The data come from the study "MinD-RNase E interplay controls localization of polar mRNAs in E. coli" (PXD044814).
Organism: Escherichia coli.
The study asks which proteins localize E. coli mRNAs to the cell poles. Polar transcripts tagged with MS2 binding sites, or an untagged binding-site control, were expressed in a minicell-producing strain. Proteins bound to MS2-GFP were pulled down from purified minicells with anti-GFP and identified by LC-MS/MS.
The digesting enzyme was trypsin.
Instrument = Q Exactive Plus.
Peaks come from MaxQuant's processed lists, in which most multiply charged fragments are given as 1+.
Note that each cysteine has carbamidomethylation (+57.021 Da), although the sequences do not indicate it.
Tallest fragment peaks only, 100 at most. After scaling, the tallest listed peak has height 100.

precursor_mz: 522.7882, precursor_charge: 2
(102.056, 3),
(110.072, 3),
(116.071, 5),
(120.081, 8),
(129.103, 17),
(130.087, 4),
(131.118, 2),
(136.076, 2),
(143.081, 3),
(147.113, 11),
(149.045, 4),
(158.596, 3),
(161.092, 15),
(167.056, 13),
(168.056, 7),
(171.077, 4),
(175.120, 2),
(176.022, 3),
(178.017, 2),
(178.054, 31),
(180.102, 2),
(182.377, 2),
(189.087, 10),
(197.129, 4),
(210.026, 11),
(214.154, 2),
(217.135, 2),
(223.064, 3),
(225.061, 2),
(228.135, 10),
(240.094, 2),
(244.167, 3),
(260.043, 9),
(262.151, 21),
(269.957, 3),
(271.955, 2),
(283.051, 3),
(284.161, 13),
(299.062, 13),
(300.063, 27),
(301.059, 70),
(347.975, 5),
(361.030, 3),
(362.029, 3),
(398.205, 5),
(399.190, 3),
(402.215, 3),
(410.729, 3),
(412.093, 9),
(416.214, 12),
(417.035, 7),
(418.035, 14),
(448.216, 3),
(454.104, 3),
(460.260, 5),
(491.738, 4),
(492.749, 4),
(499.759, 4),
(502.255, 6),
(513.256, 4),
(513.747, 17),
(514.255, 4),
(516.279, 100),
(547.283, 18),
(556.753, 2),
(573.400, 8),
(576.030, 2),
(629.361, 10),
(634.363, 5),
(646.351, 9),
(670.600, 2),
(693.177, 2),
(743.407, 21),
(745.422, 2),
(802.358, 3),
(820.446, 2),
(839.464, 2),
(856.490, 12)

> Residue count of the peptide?
Residue count: 11.

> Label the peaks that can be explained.
147.113 y1 +K; 516.279 y6; 629.361 y7 +I; 743.407 y8 +N; 856.490 y9 +L; 189.087 b2 +ST; 416.214 b4 +LN; 129.103 y1-H2O; 130.087 y1-NH3; 839.464 y9-NH3; 171.077 b2-H2O; 284.161 b3-H2O; 398.205 b4-H2O; 399.190 b4-NH3; 161.092 a2

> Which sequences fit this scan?
- STLNIPGTGGK - 99%

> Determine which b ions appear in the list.
b2 and b4.

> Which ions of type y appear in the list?
y1, y6, y7, y8 and y9.

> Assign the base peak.
The m/z 516.279 peak is y6, meaning the last 6 residues (PGTGGK), charge 1+.